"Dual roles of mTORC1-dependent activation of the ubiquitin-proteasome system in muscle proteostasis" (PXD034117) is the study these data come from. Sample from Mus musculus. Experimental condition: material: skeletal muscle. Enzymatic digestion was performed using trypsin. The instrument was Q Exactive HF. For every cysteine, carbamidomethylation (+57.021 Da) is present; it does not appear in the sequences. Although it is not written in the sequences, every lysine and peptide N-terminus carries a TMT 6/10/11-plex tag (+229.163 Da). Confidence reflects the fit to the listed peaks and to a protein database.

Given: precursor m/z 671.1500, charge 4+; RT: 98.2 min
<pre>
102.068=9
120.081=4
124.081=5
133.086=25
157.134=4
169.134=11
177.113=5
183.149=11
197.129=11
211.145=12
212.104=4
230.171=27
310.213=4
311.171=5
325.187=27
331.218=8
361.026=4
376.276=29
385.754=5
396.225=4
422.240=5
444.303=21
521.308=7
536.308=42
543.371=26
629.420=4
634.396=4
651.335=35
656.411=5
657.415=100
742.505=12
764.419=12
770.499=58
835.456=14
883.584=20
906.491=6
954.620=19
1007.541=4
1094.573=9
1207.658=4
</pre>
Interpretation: TLVNLLAPLNPVLSTAALDCK
How sure: 0.99
Formula: C115[13C]8H211N27[15N]2O34S; Monoisotopic mass: 2680.5603 Da; Mass error: +3.9 ppm; Matched intensity: 89%; Cleavages seen: 16 of 20; Stretches of unproven order: P8-V12
Peaks accounted for:
y1: 376.28
y2: 536.31
y3: 651.34
y4: 764.42
y5: 835.46
y6: 906.49
y7: 1007.54
y8: 1094.57
y9: 1207.66
b1: 331.22
b2: 444.30
b3: 543.37
b4: 657.42
b5: 770.50
b6: 883.58
b7: 954.62
a4: 629.42
a5: 742.51
internal-PV-CO: 169.13
internal-PL-CO: 183.15
internal-PV: 197.13
internal-PL: 211.15
internal-NP: 212.10
internal-PVL: 310.21
internal-NPV: 311.17
internal-PLN: 325.19
internal-APLN: 396.23
internal-PLNP: 422.24
internal-PLNPV: 521.31
internal-PLNPVL: 634.40
intact tag: 230.17